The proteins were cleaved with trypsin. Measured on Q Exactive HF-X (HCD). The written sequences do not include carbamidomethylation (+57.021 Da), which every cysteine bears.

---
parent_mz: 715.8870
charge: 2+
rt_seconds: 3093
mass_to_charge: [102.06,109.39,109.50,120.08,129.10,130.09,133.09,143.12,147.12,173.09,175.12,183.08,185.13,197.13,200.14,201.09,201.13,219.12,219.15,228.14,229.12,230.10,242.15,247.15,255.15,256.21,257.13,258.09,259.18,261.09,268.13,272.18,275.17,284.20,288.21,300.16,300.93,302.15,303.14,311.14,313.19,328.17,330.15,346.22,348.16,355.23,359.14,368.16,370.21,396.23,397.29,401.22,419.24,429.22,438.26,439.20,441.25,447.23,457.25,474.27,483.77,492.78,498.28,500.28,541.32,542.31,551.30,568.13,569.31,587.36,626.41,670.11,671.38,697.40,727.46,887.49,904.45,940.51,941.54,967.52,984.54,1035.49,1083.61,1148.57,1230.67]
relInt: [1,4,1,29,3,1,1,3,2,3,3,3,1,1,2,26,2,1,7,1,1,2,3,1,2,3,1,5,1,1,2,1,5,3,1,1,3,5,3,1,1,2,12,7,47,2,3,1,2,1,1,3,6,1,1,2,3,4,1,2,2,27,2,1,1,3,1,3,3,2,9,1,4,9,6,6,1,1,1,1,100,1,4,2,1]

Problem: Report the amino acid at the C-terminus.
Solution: Arginine, written R.

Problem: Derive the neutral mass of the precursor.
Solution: Evaluating 2 × (m/z − 1.00728) gives 1429.759 Da.

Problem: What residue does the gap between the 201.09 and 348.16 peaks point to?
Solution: The match is phenylalanine (F): gap 147.07, residue mass 147.07.

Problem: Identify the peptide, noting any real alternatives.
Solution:
1. EAFVPCTPAGIIR - 99%

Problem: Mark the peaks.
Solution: y1 = 175.12, y2 = 288.21, y6 = 626.41, y7 = 727.46, y8 = 887.49, y9 = 984.54, y9^2 = 492.78, y10 = 1083.61, y10^2 = 542.31, b2 = 201.09, b3 = 348.16, b4 = 447.23, y7-18^2 = 355.23, y9-17 = 967.52, y9-18^2 = 483.77, b2-18 = 183.08, b3-18 = 330.15, b4-18 = 429.22, a1 = 102.06, a2 = 173.09, a4 = 419.24, int(VP) = 197.13, int(AF) = 219.12, int(FV-28) = 219.15, int(PC-28) = 230.10, int(AGI) = 242.15, int(FV) = 247.15, int(PC) = 258.09, int(GII) = 284.20, int(PCT) = 359.14, imm F = 120.08